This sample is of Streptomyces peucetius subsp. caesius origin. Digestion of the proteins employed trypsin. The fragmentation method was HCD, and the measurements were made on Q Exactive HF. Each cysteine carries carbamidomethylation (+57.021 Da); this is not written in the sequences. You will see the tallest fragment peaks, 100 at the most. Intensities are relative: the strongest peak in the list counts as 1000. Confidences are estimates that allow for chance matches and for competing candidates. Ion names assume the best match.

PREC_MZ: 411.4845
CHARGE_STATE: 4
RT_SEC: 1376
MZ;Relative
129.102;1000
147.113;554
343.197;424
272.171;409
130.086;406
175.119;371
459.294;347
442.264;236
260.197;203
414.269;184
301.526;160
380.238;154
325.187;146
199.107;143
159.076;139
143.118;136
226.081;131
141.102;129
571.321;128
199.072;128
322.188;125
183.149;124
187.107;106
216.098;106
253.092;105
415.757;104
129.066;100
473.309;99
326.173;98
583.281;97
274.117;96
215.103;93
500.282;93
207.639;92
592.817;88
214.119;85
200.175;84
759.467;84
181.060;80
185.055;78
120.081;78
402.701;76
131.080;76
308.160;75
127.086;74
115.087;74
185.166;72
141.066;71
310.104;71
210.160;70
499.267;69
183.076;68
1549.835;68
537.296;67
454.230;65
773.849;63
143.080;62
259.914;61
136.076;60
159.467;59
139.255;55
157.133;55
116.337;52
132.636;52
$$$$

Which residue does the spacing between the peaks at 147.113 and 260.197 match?
The residue matching the gap of 113.084 is leucine or isoleucine (L/I), residue mass 113.084.

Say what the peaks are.
y1-H2O = 129.102 | y1-NH3 = 130.086 | y1 = 147.113 | a2 = 200.175 | b2-H2O = 210.160 | y2 = 260.197 | b3-H2O = 325.187 | b3-NH3 = 326.173 | b3 = 343.197 | y7++ = 380.238 | a4 = 414.269 | y8++ = 415.757 | b4 = 442.264 | y4 = 473.309 | y10++ = 537.296 | y11-NH3++ = 592.817 | y7 = 759.467

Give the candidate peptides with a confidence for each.
  KVDVQNEAGTKNVIK (high, 99%)